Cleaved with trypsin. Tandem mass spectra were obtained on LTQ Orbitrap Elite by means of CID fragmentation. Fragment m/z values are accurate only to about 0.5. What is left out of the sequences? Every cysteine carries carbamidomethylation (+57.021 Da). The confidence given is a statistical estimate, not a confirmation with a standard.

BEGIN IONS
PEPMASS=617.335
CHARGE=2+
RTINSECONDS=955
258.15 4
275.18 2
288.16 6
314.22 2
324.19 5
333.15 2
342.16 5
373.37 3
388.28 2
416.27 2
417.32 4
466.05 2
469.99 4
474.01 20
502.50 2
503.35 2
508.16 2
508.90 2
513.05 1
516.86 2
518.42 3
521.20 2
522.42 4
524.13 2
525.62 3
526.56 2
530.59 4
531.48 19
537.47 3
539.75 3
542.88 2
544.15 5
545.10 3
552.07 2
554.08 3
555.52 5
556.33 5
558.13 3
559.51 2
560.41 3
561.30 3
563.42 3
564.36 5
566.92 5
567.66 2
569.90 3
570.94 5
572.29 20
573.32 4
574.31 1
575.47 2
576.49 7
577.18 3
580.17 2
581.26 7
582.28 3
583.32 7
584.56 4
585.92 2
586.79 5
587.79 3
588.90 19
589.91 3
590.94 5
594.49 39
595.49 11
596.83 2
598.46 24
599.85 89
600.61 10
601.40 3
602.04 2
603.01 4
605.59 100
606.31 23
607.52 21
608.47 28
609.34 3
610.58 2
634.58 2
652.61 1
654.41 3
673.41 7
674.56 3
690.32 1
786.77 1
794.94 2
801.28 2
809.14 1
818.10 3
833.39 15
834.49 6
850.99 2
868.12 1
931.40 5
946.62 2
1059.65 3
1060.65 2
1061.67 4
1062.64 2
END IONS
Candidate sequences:
#1 TADICEKLKR | firm
Modifications: only the fixed ones
Formula: C51H92N16O17S
Monoisotopic mass: 1232.6547 Da
Intensity explained: 16%
Backbone bonds with an ion: 7 of 9
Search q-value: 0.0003
Observed mass: 1232.655 Da
Order not shown by the fragments: T1-A2, E6-K7
Peak labels: b3 288.16, y3 416.27, y7++ 474.01, y8++ 531.48, p-H2O++ 608.47, y5 673.41, y5 M+1 674.56, y6 833.39, y6 M+1 834.49, b8 931.40, b9 1059.65